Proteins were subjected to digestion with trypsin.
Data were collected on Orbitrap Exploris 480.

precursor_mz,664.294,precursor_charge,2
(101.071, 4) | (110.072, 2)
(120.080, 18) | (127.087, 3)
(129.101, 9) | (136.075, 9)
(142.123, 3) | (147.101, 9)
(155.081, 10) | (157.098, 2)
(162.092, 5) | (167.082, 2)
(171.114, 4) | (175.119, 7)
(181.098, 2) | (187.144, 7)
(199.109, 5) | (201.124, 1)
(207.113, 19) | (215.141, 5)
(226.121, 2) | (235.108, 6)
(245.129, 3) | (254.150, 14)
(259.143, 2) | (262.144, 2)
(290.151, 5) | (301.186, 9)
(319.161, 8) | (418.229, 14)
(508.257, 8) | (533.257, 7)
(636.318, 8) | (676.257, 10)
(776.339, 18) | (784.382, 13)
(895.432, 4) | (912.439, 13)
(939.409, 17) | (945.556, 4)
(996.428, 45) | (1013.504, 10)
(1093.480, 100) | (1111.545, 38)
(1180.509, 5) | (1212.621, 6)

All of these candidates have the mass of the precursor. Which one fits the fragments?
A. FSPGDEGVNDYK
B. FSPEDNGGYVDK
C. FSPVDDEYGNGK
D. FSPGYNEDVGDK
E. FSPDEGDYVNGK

Pick D, FSPGYNEDVGDK.

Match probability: 0.99
Fragment ions: F immonium (120.080), int. PG-CO (127.087), y1-H2O (129.101), Y immonium (136.075), int. PG (155.081), int. VG (157.098), a2 (207.113), b2 (235.108), y3 (319.161), y4 (418.229), y5 (533.257), int. PGYNED (676.257), y7 (776.339), y8 (939.409), y9 (996.428), y10 (1093.480), y11 (1180.509)